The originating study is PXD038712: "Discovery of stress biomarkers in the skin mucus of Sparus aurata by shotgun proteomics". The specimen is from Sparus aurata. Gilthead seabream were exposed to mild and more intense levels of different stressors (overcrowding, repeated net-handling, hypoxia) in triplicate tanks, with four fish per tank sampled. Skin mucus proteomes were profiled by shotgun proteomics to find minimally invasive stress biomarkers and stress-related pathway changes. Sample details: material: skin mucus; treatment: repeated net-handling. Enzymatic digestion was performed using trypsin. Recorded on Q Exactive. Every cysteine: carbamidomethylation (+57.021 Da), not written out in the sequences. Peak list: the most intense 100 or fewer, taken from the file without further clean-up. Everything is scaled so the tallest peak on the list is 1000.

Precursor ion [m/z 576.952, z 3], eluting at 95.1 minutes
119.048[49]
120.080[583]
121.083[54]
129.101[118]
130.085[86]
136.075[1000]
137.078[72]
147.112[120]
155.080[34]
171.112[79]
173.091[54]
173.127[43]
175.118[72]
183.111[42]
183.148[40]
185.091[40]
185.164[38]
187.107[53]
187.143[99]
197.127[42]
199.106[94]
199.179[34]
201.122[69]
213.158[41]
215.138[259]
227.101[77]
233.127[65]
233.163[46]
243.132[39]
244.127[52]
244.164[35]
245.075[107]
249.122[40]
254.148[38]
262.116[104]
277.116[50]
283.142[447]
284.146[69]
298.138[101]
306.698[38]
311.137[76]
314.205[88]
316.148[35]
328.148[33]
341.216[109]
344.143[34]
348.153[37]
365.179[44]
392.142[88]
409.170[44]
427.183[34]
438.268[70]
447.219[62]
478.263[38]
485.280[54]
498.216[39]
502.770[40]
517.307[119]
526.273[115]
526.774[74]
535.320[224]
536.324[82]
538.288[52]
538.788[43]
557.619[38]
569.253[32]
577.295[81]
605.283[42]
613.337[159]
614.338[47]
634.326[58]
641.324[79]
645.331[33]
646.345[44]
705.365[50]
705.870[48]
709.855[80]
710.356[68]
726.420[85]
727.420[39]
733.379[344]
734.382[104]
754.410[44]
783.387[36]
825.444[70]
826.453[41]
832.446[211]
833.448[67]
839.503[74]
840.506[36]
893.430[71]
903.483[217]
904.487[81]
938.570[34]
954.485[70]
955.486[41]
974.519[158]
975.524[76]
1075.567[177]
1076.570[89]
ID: YFEDVTAAVSEVRDK [0.99]
Calculated mass: 1727.8366 Da
Fragment annotation: immonium Y 136.075; immonium F 120.080; a2 283.142; y6 733.379; y8 903.483; y7 832.446; y10 1075.567; y9 974.519; y1 147.112; y4 517.307; y1-H2O 129.101; int(ED) 245.075; y6 isotope 734.382; int(DVT-H2O) 298.138; y10 isotope 1076.570; int(FED) 392.142; y1-NH3 130.085; y8 isotope 904.487; y13 2+ 709.855; int(AV) 171.112; b2 311.137; y9 isotope 975.524; immonium Y isotope 137.078; int(VT) 201.122; a2 isotope 284.146; y13 2+ isotope 710.356; y7 isotope 833.448; int(TA) 173.091; immonium F isotope 121.083; int(VS) 187.107; y2-H2O 244.127; y10 2+ 538.288; int(FE) 277.116; y5 646.345; y10 2+ isotope 538.788; int(VT-CO) 173.127; int(VT-H2O) 183.111; int(FE-CO) 249.122; y14 2+ 783.387; int(DVT) 316.148; int(TA-H2O) 155.080; int(EDV) 344.143; y12 2+ 645.331